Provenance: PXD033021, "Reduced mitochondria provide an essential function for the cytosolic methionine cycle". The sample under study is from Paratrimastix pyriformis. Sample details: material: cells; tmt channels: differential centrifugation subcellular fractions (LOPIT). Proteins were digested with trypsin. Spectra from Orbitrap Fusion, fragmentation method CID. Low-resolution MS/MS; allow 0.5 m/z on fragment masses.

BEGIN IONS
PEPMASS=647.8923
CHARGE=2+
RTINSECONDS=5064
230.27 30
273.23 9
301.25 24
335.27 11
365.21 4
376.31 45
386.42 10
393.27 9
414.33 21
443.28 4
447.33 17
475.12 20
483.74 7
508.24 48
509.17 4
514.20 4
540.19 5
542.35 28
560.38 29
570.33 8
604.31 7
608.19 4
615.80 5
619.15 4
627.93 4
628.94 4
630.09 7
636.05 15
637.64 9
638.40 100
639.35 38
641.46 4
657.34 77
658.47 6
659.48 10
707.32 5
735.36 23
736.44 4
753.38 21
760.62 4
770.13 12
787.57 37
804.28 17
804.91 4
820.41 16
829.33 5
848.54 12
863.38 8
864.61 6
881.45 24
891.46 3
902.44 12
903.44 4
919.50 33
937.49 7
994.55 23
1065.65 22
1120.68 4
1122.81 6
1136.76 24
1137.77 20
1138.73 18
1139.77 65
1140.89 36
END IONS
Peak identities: 376.31 y1, 638.40 y3, 753.38 y4, 881.45 y5, 994.55 y6, 301.25 b1, 414.33 b2, 542.35 b3, 657.34 b4, 820.41 b5, 919.50 b6, 735.36 y4-H2O, 863.38 y5-H2O, 902.44 b6-NH3, 273.23 a1, 386.42 a2, 514.20 a3, 891.46 a6, 658.47 b4 iso1, 903.44 b6-NH3 iso1
Interpretation: (tmt)-ALQDYVK(tmt)
Chance of being right: 0.99
Modified residues: a TMT 6/10/11-plex tag on the N-terminus and a TMT 6/10/11-plex tag on K7 | Molecular formula: C54[13C]8H101N11[15N]2O16 | Monoisotopic mass: 1293.7698 Da | Intensity explained: 45% | Cleavages seen: 6 of 6 | Neutral mass: 1293.770 Da | Stretches of unproven order: none